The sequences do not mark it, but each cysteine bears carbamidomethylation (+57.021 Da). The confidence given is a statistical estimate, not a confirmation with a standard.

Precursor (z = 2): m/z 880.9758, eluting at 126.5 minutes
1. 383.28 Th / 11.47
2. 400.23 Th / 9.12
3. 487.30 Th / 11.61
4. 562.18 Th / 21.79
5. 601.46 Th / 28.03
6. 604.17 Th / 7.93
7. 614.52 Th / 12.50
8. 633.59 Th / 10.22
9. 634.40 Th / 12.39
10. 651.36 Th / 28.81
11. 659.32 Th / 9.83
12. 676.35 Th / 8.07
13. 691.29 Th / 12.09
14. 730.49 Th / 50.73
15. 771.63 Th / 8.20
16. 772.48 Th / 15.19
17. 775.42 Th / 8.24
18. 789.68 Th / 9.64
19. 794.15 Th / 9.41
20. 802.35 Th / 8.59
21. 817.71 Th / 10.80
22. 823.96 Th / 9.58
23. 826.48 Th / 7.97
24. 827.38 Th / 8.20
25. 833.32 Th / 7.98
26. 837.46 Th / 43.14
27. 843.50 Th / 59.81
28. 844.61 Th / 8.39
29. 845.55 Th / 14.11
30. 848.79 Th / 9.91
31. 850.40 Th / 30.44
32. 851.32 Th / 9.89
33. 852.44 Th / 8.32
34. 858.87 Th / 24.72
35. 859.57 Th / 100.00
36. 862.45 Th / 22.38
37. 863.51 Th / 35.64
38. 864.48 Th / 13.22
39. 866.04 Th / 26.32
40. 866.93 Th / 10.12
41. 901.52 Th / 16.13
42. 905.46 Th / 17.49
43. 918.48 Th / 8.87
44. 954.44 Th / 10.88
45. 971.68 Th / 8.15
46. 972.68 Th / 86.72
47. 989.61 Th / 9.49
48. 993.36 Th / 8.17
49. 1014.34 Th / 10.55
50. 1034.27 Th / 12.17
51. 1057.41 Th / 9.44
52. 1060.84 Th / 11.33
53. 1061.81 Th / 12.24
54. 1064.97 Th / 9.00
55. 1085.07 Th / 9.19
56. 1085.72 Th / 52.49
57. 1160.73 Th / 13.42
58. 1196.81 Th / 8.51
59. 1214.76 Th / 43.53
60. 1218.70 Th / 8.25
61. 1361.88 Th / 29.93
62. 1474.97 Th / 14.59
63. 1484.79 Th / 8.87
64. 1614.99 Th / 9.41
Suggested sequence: [Carbamyl]-KDLFELELENGAVLK
Confidence: favoured, 70%
Lower-ranked matches: K[Carbamyl]DLFELELENGAVLK (outside chance, 20%)
These differ only in where the modification sits.
Species: Bacillus subtilis | Neutral mass: 1759.937 Da
Annotation (first sequence): 383.28 is b3-NH3; 400.23 is b3; 487.30 is y5; 601.46 is y6; 659.32 is b5-NH3; 676.35 is b5; 730.49 is y7; 771.63 is b6-H2O; 772.48 is b6-NH3; 789.68 is b6; 826.48 is y8-NH3; 843.50 is y8; 844.61 is y8 isotope; 901.52 is b7-NH3; 918.48 is b7; 972.68 is y9; 1085.72 is y10; 1160.73 is b9; 1196.81 is y11-H2O; 1214.76 is y11; 1361.88 is y12; 1474.97 is y13; 1484.79 is b13-NH3; 1614.99 is b14

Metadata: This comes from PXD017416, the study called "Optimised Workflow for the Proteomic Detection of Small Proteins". organism=Bacillus subtilis subsp. subtilis str. 168. Sample conditions: strain: 168 trp+; material: cells; extract: Lys-C digest; method: LTQ Orbitrap Elite, CID. The fragmentation method was CID. Low-resolution MS/MS; allow 0.5 m/z on fragment masses.